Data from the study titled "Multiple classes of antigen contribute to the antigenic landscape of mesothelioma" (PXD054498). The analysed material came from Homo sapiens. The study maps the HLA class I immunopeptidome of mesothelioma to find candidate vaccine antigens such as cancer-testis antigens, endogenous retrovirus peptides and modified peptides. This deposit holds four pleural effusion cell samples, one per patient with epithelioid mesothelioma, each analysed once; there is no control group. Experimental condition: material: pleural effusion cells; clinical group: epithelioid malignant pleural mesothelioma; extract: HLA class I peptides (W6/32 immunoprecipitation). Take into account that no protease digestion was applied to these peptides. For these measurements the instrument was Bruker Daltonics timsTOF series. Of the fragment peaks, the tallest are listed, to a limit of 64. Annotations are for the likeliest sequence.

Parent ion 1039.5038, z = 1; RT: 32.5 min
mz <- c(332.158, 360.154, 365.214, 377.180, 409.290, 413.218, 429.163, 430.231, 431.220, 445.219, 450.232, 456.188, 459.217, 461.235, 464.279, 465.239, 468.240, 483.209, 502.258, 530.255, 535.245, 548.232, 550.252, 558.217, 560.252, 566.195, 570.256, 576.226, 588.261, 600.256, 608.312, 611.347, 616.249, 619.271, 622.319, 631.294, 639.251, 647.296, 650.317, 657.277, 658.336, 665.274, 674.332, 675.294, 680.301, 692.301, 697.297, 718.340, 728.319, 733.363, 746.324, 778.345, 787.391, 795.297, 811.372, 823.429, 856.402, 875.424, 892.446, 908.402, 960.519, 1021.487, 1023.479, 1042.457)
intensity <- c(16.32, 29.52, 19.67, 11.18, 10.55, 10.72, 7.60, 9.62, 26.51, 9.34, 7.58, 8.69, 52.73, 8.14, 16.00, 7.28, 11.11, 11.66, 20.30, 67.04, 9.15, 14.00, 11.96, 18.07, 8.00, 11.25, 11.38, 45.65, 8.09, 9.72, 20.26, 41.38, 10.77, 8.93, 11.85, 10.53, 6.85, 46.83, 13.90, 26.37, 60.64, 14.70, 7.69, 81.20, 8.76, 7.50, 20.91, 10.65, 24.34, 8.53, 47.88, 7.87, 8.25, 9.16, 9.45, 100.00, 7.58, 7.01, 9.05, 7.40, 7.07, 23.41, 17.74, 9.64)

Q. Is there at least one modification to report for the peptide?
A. Nope.

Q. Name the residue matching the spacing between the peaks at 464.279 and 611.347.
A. That is a gap of 147.068, so it matches phenylalanine (F) (residue mass 147.068).

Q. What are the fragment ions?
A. y3+ +AKF at 365.214, y4+ +V at 464.279, y5+ +F at 611.347, y7+ +PD at 823.429, b4+ at 429.163, b5+ +F at 576.226, b6+ +V at 675.294, b7+ +A at 746.324, b5-H2O+ at 558.217, b6-H2O+ at 657.277, b7-H2O+ at 728.319, b8-H2O+ at 856.402, a5+ at 548.232, a6+ at 647.296, a7+ at 718.340, precursor-H2O+ at 1021.487, int. PDF at 360.154, int. PDFV at 459.217, int. PDFVA at 530.255

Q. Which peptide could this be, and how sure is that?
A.
#1 SEPDFVAKF (almost certain, 99%)

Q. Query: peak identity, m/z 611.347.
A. The peak at m/z 611.347 belongs to y5+, i.e. the last 5 residues (FVAKF), charge 1+.

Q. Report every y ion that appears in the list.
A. y3, y4, y5 and y7.

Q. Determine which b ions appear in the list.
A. b4, b5, b6 and b7.